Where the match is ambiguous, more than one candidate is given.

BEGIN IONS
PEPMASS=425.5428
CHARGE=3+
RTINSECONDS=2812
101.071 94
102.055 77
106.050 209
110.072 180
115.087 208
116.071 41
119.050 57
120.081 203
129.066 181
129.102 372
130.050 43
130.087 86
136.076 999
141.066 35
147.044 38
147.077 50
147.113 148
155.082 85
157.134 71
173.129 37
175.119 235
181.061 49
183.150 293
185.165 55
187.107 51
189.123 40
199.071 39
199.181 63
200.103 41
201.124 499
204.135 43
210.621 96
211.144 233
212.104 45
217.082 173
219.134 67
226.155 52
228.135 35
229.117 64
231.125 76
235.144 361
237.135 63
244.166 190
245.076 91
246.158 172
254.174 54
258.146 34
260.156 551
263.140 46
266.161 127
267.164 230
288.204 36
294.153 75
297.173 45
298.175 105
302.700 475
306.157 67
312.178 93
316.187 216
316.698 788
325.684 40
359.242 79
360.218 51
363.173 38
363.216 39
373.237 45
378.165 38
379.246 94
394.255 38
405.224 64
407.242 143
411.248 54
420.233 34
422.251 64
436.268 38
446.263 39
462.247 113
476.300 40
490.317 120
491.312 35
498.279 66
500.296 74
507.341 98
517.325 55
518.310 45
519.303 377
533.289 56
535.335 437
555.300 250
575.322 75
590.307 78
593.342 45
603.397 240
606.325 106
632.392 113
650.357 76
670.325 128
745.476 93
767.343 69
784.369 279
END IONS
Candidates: {"YVDINDGSVHR": "99%"}
Calculated mass: 1273.6051 Da
Error: +1.1 ppm
Share of listed intensity explained: 21%
Measured neutral mass: 1273.607 Da
Labelled peaks:
m/z 175.12: y1
m/z 312.18: y2
m/z 411.25: y3
m/z 498.28: y4
m/z 555.30: y5
m/z 670.33: y6
m/z 784.37: y7
m/z 263.14: b2
m/z 378.17: b3
m/z 767.34: y7-NH3
m/z 235.14: a2
m/z 110.07: immonium H
m/z 136.08: immonium Y

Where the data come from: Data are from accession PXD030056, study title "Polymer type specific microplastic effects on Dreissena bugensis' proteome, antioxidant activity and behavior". The sample was prepared from Dreissena rostriformis bugensis. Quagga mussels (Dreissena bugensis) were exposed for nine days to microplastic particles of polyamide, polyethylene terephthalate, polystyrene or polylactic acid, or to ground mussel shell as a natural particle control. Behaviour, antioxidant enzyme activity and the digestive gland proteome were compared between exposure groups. The sample: material: digestive gland. Protease used: trypsin. The peptides were measured on Q Exactive HF-X.